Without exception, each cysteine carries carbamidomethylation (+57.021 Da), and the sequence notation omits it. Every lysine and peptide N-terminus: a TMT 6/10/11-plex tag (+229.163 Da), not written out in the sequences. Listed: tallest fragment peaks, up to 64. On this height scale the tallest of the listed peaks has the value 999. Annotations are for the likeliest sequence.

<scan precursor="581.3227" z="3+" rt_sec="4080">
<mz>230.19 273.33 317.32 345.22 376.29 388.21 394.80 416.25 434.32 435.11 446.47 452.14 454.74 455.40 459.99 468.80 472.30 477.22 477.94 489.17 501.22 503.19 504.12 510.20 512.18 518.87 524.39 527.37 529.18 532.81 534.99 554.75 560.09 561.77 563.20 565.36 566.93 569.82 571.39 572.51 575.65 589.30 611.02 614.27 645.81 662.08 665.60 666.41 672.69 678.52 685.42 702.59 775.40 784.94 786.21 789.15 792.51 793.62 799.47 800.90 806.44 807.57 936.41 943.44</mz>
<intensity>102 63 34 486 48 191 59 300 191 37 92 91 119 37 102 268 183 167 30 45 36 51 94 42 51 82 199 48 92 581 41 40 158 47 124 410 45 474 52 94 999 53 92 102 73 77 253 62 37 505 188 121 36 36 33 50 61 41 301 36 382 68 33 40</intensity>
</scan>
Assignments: y3 452.14; y4 565.36; y5 678.52; y6 806.44; y7 943.44; y7(2+) 472.30; y8(2+) 529.18; b1 317.32; b3 501.22; b4 614.27; b5 685.42; b6 799.47; b7(2+) 468.80; b8(2+) 532.81; b9(2+) 589.30; b10(2+) 645.81; y3-18 434.32; b7-18(2+) 459.99; prec-18(3+) 575.65; y6 13C 807.57
Shortlist: {"SPSLANHQIINYR": "confident"}
Modified residues: only the fixed ones
Chemical formula: C74[13C]4H125N22[15N]O22
Precursor error: -0.7 ppm
Intensity explained: 52%
Source protein: Clathrin heavy chain (PAPYR_10260, A0ABQ8U846)
Location: 145-157
Stretches of unproven order: P2-S3, N11-R13

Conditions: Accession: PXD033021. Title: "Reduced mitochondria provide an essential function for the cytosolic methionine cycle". The sample derives from Paratrimastix pyriformis. The sample: material: cells; tmt channels: differential centrifugation subcellular fractions (LOPIT). Protease used: trypsin. The spectra come from Orbitrap Fusion, and fragmentation was by CID. Low-resolution MS/MS; allow 0.5 m/z on fragment masses.